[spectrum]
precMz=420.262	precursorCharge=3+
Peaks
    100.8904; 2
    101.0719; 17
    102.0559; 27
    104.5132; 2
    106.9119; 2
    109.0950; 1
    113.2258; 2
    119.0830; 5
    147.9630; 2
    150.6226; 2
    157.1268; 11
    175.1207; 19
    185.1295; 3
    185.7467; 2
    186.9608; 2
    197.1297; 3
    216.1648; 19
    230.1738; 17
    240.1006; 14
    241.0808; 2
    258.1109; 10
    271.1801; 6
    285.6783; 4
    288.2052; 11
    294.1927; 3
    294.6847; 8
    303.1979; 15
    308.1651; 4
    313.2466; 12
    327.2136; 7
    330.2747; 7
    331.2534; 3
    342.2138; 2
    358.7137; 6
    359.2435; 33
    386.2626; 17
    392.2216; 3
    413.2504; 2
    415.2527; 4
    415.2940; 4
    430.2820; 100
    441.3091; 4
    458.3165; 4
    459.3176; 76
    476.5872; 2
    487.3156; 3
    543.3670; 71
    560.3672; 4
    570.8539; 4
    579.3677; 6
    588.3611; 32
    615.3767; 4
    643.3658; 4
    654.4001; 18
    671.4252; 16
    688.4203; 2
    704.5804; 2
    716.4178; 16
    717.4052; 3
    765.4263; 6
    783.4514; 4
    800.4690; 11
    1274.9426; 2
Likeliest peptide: TK[TMT6plex]EQLAALR - very strong
Mods: a TMT 6/10/11-plex tag on K2
Calculated mass: 1257.7608 Da
Intensity explained: 78%
Bonds covered: 8 of 8
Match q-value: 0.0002
Taxon: Mus musculus
Order not fixed by the main ion series: none
Assigned peaks:
101.07  immonium Q
102.06  immonium E
175.12  y1
185.13  internal LA
230.17  whole tag
240.10  internal EQ-H2O
258.11  internal EQ
271.18  y2-NH3
285.68  b3-H2O^2
288.21  y2
294.68  b3^2
342.21  y3-NH3
358.71  b4^2
359.24  y3
392.22  y7-NH3^2
413.25  y4-NH3
415.25  b5^2
430.28  y4
441.31  b2-H2O
459.32  b2
487.32  internal K[TMT6plex]E
543.37  y5
560.37  a3
570.85  y8-NH3^2
579.37  y8^2
588.36  b3
654.40  y6-NH3
671.43  y6
688.42  a4
716.42  b4
800.47  y7

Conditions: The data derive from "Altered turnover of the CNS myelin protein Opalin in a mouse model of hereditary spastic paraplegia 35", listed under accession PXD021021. Species sampled: Mus musculus. Experimental condition: material: brain myelin; mixed conditions: wild type and FA2H knockout at 6, 13 and 17 months. Protease: trypsin. The mass spectrometer was LTQ Orbitrap Velos. Fragment m/z values are singly charged equivalents where a charge could be assigned, and as recorded otherwise.